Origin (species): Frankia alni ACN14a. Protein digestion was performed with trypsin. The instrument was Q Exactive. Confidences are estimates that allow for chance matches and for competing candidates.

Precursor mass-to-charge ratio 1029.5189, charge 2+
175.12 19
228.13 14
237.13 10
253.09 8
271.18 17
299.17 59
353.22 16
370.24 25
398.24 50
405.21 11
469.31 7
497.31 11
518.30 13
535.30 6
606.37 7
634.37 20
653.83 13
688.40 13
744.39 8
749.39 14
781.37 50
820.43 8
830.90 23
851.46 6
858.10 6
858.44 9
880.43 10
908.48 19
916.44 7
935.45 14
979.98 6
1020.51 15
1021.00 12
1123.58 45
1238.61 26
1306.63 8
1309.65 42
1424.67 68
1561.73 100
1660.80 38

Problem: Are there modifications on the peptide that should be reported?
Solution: Modifications to report: none.

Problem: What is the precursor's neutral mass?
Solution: Result 2057.023 Da; calc: (m/z − 1.00728) × 2.

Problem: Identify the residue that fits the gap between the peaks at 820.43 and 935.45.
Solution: Delta = 115.02; match: aspartate (D) (residue mass 115.03).

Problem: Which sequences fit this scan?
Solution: VGAAVVHDADSQGYGILTER, almost certain, 99%

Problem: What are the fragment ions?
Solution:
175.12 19 y1
228.13 14 b3
237.13 10 int(VH)
253.09 8 int(HD)
271.18 17 a4
299.17 59 b4
353.22 16 none
370.24 25 a5
398.24 50 b5
405.21 11 y3
469.31 7 a6
497.31 11 b6
518.30 13 y4
535.30 6 none
606.37 7 a7
634.37 20 b7
653.83 13 none
688.40 13 y6
744.39 8 none
749.39 14 b8
781.37 50 y14^2
820.43 8 b9
830.90 23 y15^2
851.46 6 y7
858.10 6 none
858.44 9 none
880.43 10 y16^2
908.48 19 y8
916.44 7 none
935.45 14 b10
979.98 6 y19^2
1020.51 15 p-H2O^2
1021.00 12 p-NH3^2
1123.58 45 y10
1238.61 26 y11
1306.63 8 none
1309.65 42 y12
1424.67 68 y13
1561.73 100 y14
1660.80 38 y15

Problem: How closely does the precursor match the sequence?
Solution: The mass error is +2.7 ppm, as the calculated m/z is 1029.5162.

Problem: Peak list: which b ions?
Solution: b3, b4, b5, b6, b7, b8, b9 and b10.

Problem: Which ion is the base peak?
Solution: m/z 1561.73, ion y14, the last 14 residues (HDADSQGYGILTER), charge 1+.